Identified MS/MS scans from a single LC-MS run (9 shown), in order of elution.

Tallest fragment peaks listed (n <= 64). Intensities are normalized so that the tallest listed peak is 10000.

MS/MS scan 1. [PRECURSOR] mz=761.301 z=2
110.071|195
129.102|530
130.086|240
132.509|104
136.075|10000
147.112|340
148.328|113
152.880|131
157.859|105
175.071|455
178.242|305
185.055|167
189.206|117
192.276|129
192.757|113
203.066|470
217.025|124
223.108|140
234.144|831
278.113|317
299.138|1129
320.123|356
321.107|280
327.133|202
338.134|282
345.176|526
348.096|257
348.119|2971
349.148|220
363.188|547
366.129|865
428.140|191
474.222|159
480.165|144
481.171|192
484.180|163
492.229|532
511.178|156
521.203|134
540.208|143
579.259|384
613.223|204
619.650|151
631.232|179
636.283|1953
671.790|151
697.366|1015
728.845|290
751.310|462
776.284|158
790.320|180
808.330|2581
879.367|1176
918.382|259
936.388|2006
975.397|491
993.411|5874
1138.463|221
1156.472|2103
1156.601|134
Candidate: DSYYGGAGDGSEESK (prob. 99%)
Molecular formula: C62H88N16O29 | Bond coverage: 13 of 14 | Order taken from the database: D1-S2
Peaks accounted for:
110.071|195 [?]
129.102|530 [y_1-H2O]
130.086|240 [y_1-NH3]
132.509|104 [?]
136.075|10000 [imm. Y]
147.112|340 [y_1]
148.328|113 [?]
152.880|131 [?]
157.859|105 [?]
175.071|455 [a_2]
178.242|305 [?]
185.055|167 [b_2-H2O]
189.206|117 [?]
192.276|129 [?]
192.757|113 [?]
203.066|470 [b_2]
217.025|124 [?]
223.108|140 [?]
234.144|831 [y_2]
278.113|317 [int. YGG]
299.138|1129 [int. YY-CO]
320.123|356 [?]
321.107|280 [?]
327.133|202 [int. YY]
338.134|282 [a_3]
345.176|526 [y_3-H2O]
348.096|257 [?]
348.119|2971 [b_3-H2O]
349.148|220 [int. YGGA]
363.188|547 [y_3]
366.129|865 [b_3]
428.140|191 [?]
474.222|159 [y_4-H2O]
480.165|144 [?]
481.171|192 [?]
484.180|163 [?]
492.229|532 [y_4]
511.178|156 [b_4-H2O]
521.203|134 [?]
540.208|143 [?]
579.259|384 [y_5]
613.223|204 [?]
619.650|151 [?]
631.232|179 [?]
636.283|1953 [y_6]
671.790|151 [?]
697.366|1015 [?]
728.845|290 [?]
751.310|462 [y_7]
776.284|158 [?]
790.320|180 [y_8-H2O]
808.330|2581 [y_8]
879.367|1176 [y_9]
918.382|259 [y_10-H2O]
936.388|2006 [y_10]
975.397|491 [y_11-H2O]
993.411|5874 [y_11]
1138.463|221 [y_12-H2O]
1156.472|2103 [y_12]
1156.601|134 [?]

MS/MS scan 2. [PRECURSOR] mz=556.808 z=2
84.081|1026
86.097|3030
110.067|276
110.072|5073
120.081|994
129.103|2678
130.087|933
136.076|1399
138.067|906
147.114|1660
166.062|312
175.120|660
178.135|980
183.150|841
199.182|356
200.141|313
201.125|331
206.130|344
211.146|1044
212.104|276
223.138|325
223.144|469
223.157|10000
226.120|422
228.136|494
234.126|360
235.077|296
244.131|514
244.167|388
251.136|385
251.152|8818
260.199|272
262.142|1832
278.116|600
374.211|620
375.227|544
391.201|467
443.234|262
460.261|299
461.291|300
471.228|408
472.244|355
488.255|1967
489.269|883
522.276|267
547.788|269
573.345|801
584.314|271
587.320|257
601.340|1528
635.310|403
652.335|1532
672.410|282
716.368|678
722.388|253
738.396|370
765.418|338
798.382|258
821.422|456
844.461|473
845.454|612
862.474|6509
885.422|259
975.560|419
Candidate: HLPIYNLDK (prob. 99%)
Molecular formula: C52H81N13O14 | Bond coverage: 8 of 8 | Order taken from the database: none
Peaks accounted for:
84.081|1026 [imm. K-NH3]
86.097|3030 [imm. L/I]
110.067|276 [?]
110.072|5073 [imm. H]
120.081|994 [?]
129.103|2678 [y_1-H2O]
130.087|933 [y_1-NH3]
136.076|1399 [imm. Y]
138.067|906 [?]
147.114|1660 [y_1]
166.062|312 [?]
175.120|660 [?]
178.135|980 [?]
183.150|841 [int. LP-CO]
199.182|356 [?]
200.141|313 [int. NL-CO]
201.125|331 [?]
206.130|344 [?]
211.146|1044 [int. LP]
212.104|276 [?]
223.138|325 [?]
223.144|469 [?]
223.157|10000 [a_2]
226.120|422 [?]
228.136|494 [int. NL]
234.126|360 [?]
235.077|296 [?]
244.131|514 [y_2-H2O]
244.167|388 [?]
251.136|385 [?]
251.152|8818 [b_2]
260.199|272 [?]
262.142|1832 [y_2]
278.116|600 [int. YN]
374.211|620 [y_6-H2O^2]
375.227|544 [y_3]
391.201|467 [int. IYN]
443.234|262 [?]
460.261|299 [?]
461.291|300 [b_4]
471.228|408 [?]
472.244|355 [y_4-NH3]
488.255|1967 [int. PIYN]
489.269|883 [y_4]
522.276|267 [?]
547.788|269 [?]
573.345|801 [?]
584.314|271 [?]
587.320|257 [?]
601.340|1528 [int. PIYNL]
635.310|403 [y_5-NH3]
652.335|1532 [y_5]
672.410|282 [?]
716.368|678 [int. PIYNLD]
722.388|253 [?]
738.396|370 [b_6]
765.418|338 [y_6]
798.382|258 [?]
821.422|456 [?]
844.461|473 [y_7-H2O]
845.454|612 [y_7-NH3]
862.474|6509 [y_7]
885.422|259 [?]
975.560|419 [y_8]

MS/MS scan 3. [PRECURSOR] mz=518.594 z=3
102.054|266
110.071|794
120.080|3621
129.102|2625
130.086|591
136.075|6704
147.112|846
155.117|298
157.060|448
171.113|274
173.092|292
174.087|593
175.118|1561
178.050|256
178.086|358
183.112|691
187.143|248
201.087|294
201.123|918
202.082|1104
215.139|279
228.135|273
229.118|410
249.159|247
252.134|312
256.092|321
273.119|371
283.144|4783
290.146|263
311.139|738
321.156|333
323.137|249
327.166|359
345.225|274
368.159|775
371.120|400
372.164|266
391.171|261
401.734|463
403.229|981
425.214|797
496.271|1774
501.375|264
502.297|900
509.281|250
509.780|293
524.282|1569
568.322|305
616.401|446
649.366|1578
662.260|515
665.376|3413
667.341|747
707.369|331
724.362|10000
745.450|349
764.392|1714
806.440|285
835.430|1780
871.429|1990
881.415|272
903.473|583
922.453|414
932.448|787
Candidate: TEHM[+15.9949]FFEDLKIK (prob. 90%)
Molecular formula: C71H108N16O21S | Bond coverage: 6 of 11 | Order taken from the database: T1-H3, M4-F5, L9-I11
Peaks accounted for:
102.054|266 [imm. E]
110.071|794 [imm. H]
120.080|3621 [imm. F]
129.102|2625 [y_1-H2O]
130.086|591 [y_1-NH3]
136.075|6704 [?]
147.112|846 [y_1]
155.117|298 [?]
157.060|448 [?]
171.113|274 [?]
173.092|292 [?]
174.087|593 [?]
175.118|1561 [?]
178.050|256 [?]
178.086|358 [?]
183.112|691 [?]
187.143|248 [?]
201.087|294 [?]
201.123|918 [?]
202.082|1104 [?]
215.139|279 [?]
228.135|273 [?]
229.118|410 [?]
249.159|247 [?]
252.134|312 [?]
256.092|321 [?]
273.119|371 [?]
283.144|4783 [?]
290.146|263 [?]
311.139|738 [?]
321.156|333 [?]
323.137|249 [?]
327.166|359 [?]
345.225|274 [?]
368.159|775 [b_3]
371.120|400 [?]
372.164|266 [?]
391.171|261 [?]
401.734|463 [?]
403.229|981 [?]
425.214|797 [?]
496.271|1774 [?]
501.375|264 [y_4]
502.297|900 [?]
509.281|250 [?]
509.780|293 [?]
524.282|1569 [?]
568.322|305 [?]
616.401|446 [y_5]
649.366|1578 [?]
662.260|515 [b_5]
665.376|3413 [?]
667.341|747 [?]
707.369|331 [?]
724.362|10000 [?]
745.450|349 [y_6]
764.392|1714 [?]
806.440|285 [?]
835.430|1780 [?]
871.429|1990 [?]
881.415|272 [?]
903.473|583 [?]
922.453|414 [?]
932.448|787 [?]
Probably mixed in: YFGELSYR/2 at m/z 517.75, with y_1 = 175.118 | b_2 = 311.139 | y_3 = 425.214 | y_5 = 667.341 | y_6 = 724.362 | y_7 = 871.429

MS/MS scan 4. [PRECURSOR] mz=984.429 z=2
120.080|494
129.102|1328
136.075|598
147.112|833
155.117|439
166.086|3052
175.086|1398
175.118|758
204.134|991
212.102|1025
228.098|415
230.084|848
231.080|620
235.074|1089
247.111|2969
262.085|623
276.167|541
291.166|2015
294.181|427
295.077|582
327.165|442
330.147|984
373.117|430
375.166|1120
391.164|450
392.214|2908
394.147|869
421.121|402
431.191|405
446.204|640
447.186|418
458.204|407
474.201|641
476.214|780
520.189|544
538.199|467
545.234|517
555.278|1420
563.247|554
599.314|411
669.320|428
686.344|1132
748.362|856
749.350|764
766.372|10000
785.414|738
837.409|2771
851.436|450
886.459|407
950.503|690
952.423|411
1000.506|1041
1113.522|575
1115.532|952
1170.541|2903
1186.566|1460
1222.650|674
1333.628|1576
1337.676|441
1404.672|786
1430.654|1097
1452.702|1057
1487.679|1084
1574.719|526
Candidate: VM[+15.9949]M[+15.9949]SGPYGEFAPNYTSGK (prob. 99%)
Molecular formula: C86H126N20O29S2 | Bond coverage: 14 of 17 | Order taken from the database: V1-M2, P6-Y7, E9-F10
Peaks accounted for:
120.080|494 [imm. F]
129.102|1328 [y_1-H2O]
136.075|598 [imm. Y]
147.112|833 [y_1]
155.117|439 [?]
166.086|3052 [?]
175.086|1398 [?]
175.118|758 [?]
204.134|991 [y_2]
212.102|1025 [int. PN]
228.098|415 [?]
230.084|848 [?]
231.080|620 [?]
235.074|1089 [int. M[+15.9949]S]
247.111|2969 [b_2]
262.085|623 [?]
276.167|541 [?]
291.166|2015 [y_3]
294.181|427 [?]
295.077|582 [int. M[+15.9949]M[+15.9949]]
327.165|442 [?]
330.147|984 [b_3-CH4SO]
373.117|430 [?]
375.166|1120 [int. PNY]
391.164|450 [?]
392.214|2908 [y_4]
394.147|869 [b_3]
421.121|402 [?]
431.191|405 [?]
446.204|640 [int. APNY]
447.186|418 [int. PYGE]
458.204|407 [?]
474.201|641 [b_5-CH4SO]
476.214|780 [int. PNYT]
520.189|544 [b_5-H2O]
538.199|467 [b_5]
545.234|517 [?]
555.278|1420 [y_5]
563.247|554 [int. PNYTS]
599.314|411 [?]
669.320|428 [y_6]
686.344|1132 [?]
748.362|856 [y_7-H2O]
749.350|764 [y_7-NH3]
766.372|10000 [y_7]
785.414|738 [?]
837.409|2771 [y_8]
851.436|450 [?]
886.459|407 [?]
950.503|690 [?]
952.423|411 [precursor-CH4SO^2]
1000.506|1041 [?]
1113.522|575 [y_10]
1115.532|952 [?]
1170.541|2903 [y_11]
1186.566|1460 [?]
1222.650|674 [?]
1333.628|1576 [?]
1337.676|441 [?]
1404.672|786 [?]
1430.654|1097 [y_13]
1452.702|1057 [?]
1487.679|1084 [y_14]
1574.719|526 [y_15]

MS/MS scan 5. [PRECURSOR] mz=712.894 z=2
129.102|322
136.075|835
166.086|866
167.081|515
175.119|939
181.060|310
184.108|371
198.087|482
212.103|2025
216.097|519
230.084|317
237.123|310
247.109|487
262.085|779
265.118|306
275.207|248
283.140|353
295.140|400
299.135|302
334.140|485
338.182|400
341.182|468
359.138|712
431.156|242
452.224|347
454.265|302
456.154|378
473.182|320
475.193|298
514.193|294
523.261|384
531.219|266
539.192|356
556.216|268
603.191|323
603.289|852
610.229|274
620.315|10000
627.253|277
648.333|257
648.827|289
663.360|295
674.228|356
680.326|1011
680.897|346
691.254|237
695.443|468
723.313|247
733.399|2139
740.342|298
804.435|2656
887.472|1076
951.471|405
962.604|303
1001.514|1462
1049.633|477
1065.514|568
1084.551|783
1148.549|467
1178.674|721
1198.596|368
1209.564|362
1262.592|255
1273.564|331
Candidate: VM[+15.9949]ESSLFNLIKK (prob. 90%)
Molecular formula: C64H109N15O19S | Bond coverage: 5 of 11 | Order taken from the database: S5-I10
Peaks accounted for:
129.102|322 [y_1-H2O]
136.075|835 [?]
166.086|866 [?]
167.081|515 [?]
175.119|939 [?]
181.060|310 [?]
184.108|371 [?]
198.087|482 [?]
212.103|2025 [?]
216.097|519 [?]
230.084|317 [?]
237.123|310 [?]
247.109|487 [b_2]
262.085|779 [?]
265.118|306 [?]
275.207|248 [y_2]
283.140|353 [?]
295.140|400 [?]
299.135|302 [?]
334.140|485 [?]
338.182|400 [?]
341.182|468 [?]
359.138|712 [?]
431.156|242 [?]
452.224|347 [?]
454.265|302 [?]
456.154|378 [?]
473.182|320 [?]
475.193|298 [?]
514.193|294 [?]
523.261|384 [?]
531.219|266 [?]
539.192|356 [?]
556.216|268 [?]
603.191|323 [?]
603.289|852 [?]
610.229|274 [?]
620.315|10000 [?]
627.253|277 [?]
648.333|257 [?]
648.827|289 [?]
663.360|295 [y_11^2]
674.228|356 [?]
680.326|1011 [?]
680.897|346 [precursor-CH4SO^2]
691.254|237 [?]
695.443|468 [?]
723.313|247 [?]
733.399|2139 [?]
740.342|298 [?]
804.435|2656 [?]
887.472|1076 [?]
951.471|405 [?]
962.604|303 [y_8]
1001.514|1462 [?]
1049.633|477 [y_9]
1065.514|568 [?]
1084.551|783 [?]
1148.549|467 [?]
1178.674|721 [y_10]
1198.596|368 [?]
1209.564|362 [?]
1262.592|255 [?]
1273.564|331 [?]

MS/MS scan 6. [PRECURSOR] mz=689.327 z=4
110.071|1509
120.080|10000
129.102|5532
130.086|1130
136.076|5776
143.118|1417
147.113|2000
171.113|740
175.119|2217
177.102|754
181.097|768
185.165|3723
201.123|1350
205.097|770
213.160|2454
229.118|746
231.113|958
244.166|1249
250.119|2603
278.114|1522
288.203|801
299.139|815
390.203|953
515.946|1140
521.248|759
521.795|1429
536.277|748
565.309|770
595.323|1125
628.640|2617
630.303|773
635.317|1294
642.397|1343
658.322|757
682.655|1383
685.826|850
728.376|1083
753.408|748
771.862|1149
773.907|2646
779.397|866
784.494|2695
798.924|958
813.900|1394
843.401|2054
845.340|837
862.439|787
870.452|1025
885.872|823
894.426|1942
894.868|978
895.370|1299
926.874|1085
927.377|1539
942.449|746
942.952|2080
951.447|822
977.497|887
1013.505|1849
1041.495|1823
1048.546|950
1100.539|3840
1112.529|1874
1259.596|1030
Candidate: FGIKPVM[+15.9949]GEDNYQFAFDDKM[+15.9949]IEK (prob. 90%)
Molecular formula: C124H184N28O39S2 | Bond coverage: 9 of 22 | Order taken from the database: F1-G2, I3-V6, M7-Q13, D18-K19, M20-E22
Peaks accounted for:
110.071|1509 [?]
120.080|10000 [imm. F]
129.102|5532 [y_1-H2O]
130.086|1130 [y_1-NH3]
136.076|5776 [imm. Y]
143.118|1417 [?]
147.113|2000 [y_1]
171.113|740 [?]
175.119|2217 [?]
177.102|754 [a_2]
181.097|768 [?]
185.165|3723 [?]
201.123|1350 [?]
205.097|770 [b_2]
213.160|2454 [?]
229.118|746 [?]
231.113|958 [?]
244.166|1249 [?]
250.119|2603 [?]
278.114|1522 [?]
288.203|801 [?]
299.139|815 [?]
390.203|953 [y_6^2]
515.946|1140 [?]
521.248|759 [y_8^2]
521.795|1429 [?]
536.277|748 [y_4]
565.309|770 [?]
595.323|1125 [?]
628.640|2617 [?]
630.303|773 [y_10^2]
635.317|1294 [?]
642.397|1343 [b_6]
658.322|757 [?]
682.655|1383 [?]
685.826|850 [?]
728.376|1083 [?]
753.408|748 [?]
771.862|1149 [?]
773.907|2646 [?]
779.397|866 [y_6]
784.494|2695 [?]
798.924|958 [?]
813.900|1394 [?]
843.401|2054 [?]
845.340|837 [?]
862.439|787 [?]
870.452|1025 [?]
885.872|823 [?]
894.426|1942 [y_7]
894.868|978 [?]
895.370|1299 [?]
926.874|1085 [?]
927.377|1539 [?]
942.449|746 [?]
942.952|2080 [?]
951.447|822 [?]
977.497|887 [y_8-CH4SO]
1013.505|1849 [?]
1041.495|1823 [y_8]
1048.546|950 [?]
1100.539|3840 [?]
1112.529|1874 [y_9]
1259.596|1030 [y_10]

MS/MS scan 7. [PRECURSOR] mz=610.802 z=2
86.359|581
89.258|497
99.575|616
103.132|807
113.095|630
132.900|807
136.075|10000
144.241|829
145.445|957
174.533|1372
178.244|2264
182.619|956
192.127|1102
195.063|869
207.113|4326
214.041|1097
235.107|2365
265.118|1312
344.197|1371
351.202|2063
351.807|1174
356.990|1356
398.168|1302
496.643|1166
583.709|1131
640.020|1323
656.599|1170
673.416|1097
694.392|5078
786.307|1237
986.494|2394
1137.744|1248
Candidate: YAYEPFVFGK (prob. 90%)
Molecular formula: C62H81N11O15 | Bond coverage: 4 of 9 | Order taken from the database: Y1-A2, P5-V7, F8-K10
Peaks accounted for:
86.359|581 [?]
89.258|497 [?]
99.575|616 [?]
103.132|807 [?]
113.095|630 [?]
132.900|807 [?]
136.075|10000 [imm. Y]
144.241|829 [?]
145.445|957 [?]
174.533|1372 [?]
178.244|2264 [?]
182.619|956 [?]
192.127|1102 [?]
195.063|869 [?]
207.113|4326 [a_2]
214.041|1097 [?]
235.107|2365 [b_2]
265.118|1312 [?]
344.197|1371 [int. PFV]
351.202|2063 [y_3]
351.807|1174 [?]
356.990|1356 [?]
398.168|1302 [b_3]
496.643|1166 [?]
583.709|1131 [?]
640.020|1323 [?]
656.599|1170 [?]
673.416|1097 [?]
694.392|5078 [y_6]
786.307|1237 [?]
986.494|2394 [y_8]
1137.744|1248 [?]

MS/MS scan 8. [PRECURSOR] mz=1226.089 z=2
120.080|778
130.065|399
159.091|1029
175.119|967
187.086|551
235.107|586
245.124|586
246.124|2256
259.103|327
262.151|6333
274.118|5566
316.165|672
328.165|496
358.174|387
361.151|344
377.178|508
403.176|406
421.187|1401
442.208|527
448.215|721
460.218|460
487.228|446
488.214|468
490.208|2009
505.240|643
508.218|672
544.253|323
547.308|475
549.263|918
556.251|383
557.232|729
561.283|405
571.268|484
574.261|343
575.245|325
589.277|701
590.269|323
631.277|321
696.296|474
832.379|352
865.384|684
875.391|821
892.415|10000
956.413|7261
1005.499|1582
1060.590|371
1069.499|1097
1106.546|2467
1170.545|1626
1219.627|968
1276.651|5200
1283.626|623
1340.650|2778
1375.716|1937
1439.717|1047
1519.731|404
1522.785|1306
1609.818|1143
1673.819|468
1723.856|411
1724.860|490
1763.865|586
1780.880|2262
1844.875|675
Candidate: SWFSVGNSFVGLTIPYM[+15.9949]TADSR (prob. 99%)
Molecular formula: C111H163N27O34S | Bond coverage: 18 of 21 | Order taken from the database: S1-W2, G6-N7, P15-Y16
Peaks accounted for:
120.080|778 [imm. F]
130.065|399 [?]
159.091|1029 [imm. W]
175.119|967 [y_1]
187.086|551 [?]
235.107|586 [int. FS]
245.124|586 [y_2-NH3]
246.124|2256 [a_2]
259.103|327 [int. GNS]
262.151|6333 [y_2]
274.118|5566 [b_2]
316.165|672 [?]
328.165|496 [?]
358.174|387 [int. SVGN]
361.151|344 [?]
377.178|508 [y_3]
403.176|406 [b_3-H2O]
421.187|1401 [b_3]
442.208|527 [?]
448.215|721 [y_4]
460.218|460 [?]
487.228|446 [?]
488.214|468 [?]
490.208|2009 [b_4-H2O]
505.240|643 [?]
508.218|672 [b_4]
544.253|323 [?]
547.308|475 [?]
549.263|918 [y_5]
556.251|383 [?]
557.232|729 [?]
561.283|405 [?]
571.268|484 [?]
574.261|343 [?]
575.245|325 [?]
589.277|701 [b_5-H2O]
590.269|323 [?]
631.277|321 [?]
696.296|474 [y_6]
832.379|352 [?]
865.384|684 [b_8]
875.391|821 [?]
892.415|10000 [y_8-CH4SO]
956.413|7261 [y_8]
1005.499|1582 [y_9-CH4SO]
1060.590|371 [?]
1069.499|1097 [y_9]
1106.546|2467 [y_10-CH4SO]
1170.545|1626 [y_10]
1219.627|968 [y_11-CH4SO]
1276.651|5200 [y_12-CH4SO]
1283.626|623 [y_11]
1340.650|2778 [y_12]
1375.716|1937 [y_13-CH4SO]
1439.717|1047 [y_13]
1519.731|404 [?]
1522.785|1306 [y_14-CH4SO]
1609.818|1143 [y_15-CH4SO]
1673.819|468 [y_15]
1723.856|411 [y_16-CH4SO]
1724.860|490 [y_16-CH4SO iso1]
1763.865|586 [?]
1780.880|2262 [y_17-CH4SO]
1844.875|675 [y_17]

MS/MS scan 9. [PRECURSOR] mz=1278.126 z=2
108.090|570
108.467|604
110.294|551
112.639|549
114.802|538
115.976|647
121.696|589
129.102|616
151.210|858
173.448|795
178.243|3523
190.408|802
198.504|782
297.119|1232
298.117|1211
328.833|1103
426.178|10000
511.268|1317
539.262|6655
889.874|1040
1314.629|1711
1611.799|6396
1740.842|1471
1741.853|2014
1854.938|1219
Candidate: [-17.0265]-QWQIYIEPSINWAFLGQHEGR (prob. 90%)
Molecular formula: C120H167N31O32 | Bond coverage: 6 of 20 | Order taken from the database: Q1-W2, Y5-I6, P8-I10, N11-R21
Peaks accounted for:
108.090|570 [?]
108.467|604 [?]
110.294|551 [?]
112.639|549 [?]
114.802|538 [?]
115.976|647 [?]
121.696|589 [?]
129.102|616 [?]
151.210|858 [?]
173.448|795 [?]
178.243|3523 [?]
190.408|802 [?]
198.504|782 [?]
297.119|1232 [?]
298.117|1211 [b_2]
328.833|1103 [?]
426.178|10000 [b_3]
511.268|1317 [a_4]
539.262|6655 [b_4]
889.874|1040 [?]
1314.629|1711 [y_11]
1611.799|6396 [y_14]
1740.842|1471 [y_15]
1741.853|2014 [b_14-H2O]
1854.938|1219 [b_15-H2O]

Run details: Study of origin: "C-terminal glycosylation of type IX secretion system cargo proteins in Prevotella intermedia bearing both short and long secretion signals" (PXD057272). Sample source (organism): Prevotella intermedia ATCC 25611 = DSM 20706. Recorded for this sample: strain: ATCC 25611; medium: brain-heart infusion and tryptic soy broth with hemin, vitamin K and cysteine; time: 24 h growth. For digestion, trypsin was used. Analysis was carried out on Orbitrap Fusion Lumos.